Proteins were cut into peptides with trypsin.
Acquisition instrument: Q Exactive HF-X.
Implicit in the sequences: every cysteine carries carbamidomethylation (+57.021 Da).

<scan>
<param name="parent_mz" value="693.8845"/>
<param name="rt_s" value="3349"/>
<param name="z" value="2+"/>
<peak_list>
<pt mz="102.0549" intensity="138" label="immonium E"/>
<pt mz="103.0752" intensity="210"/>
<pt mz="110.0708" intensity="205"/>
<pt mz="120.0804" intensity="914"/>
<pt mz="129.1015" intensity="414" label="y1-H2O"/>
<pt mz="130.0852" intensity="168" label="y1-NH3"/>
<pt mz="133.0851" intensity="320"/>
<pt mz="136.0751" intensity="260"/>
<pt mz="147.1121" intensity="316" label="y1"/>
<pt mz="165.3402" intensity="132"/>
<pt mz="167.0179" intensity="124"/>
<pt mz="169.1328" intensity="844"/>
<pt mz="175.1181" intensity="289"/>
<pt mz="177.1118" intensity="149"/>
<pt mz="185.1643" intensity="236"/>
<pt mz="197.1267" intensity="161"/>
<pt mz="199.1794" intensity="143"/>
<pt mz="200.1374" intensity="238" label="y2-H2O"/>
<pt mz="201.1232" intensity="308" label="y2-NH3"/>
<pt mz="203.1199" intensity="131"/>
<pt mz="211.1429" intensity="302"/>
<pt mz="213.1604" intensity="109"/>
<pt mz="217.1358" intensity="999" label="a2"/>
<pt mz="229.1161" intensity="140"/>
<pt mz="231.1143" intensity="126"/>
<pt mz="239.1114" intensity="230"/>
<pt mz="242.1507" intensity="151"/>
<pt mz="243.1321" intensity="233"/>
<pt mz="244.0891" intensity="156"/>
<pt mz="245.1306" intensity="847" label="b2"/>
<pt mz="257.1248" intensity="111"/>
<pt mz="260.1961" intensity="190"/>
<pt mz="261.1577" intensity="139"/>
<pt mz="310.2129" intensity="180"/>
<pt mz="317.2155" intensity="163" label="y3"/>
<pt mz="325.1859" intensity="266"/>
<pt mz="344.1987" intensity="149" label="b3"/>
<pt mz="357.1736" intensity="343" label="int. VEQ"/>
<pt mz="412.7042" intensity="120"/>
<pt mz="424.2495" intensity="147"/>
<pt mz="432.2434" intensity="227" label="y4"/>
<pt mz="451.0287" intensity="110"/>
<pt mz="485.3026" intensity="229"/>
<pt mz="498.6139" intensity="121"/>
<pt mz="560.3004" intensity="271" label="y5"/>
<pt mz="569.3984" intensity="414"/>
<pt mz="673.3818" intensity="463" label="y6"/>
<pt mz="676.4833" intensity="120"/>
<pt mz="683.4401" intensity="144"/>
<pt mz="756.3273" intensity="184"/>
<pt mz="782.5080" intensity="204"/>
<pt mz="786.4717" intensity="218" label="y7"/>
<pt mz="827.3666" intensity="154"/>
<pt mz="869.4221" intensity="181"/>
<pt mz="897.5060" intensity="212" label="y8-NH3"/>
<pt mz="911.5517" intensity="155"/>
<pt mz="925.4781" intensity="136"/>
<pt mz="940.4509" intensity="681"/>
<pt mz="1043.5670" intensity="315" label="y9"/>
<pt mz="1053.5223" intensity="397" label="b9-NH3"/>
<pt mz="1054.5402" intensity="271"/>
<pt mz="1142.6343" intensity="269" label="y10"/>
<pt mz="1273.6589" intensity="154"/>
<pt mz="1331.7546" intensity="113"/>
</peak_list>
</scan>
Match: LMVEQILQDVAK
Confidence in the match: firm
Lower-ranked matches: none in contention
Chemical formula: C61H107N15O19S
Monoisotopic mass: 1385.7588 Da
Backbone bonds with an ion: 8 of 11
Residues the ladder does not order: L1-M2, E4-Q5, V10-A11
Another precursor seems to contribute: LFQDHDLALLEVNPLVIK, 3+, precursor 693.06. Ions: y2 260.1961, b2 261.1577, y5 569.3984, y6 683.4401, b6 756.3273, y7 782.5080, y8 911.5517, b8 940.4509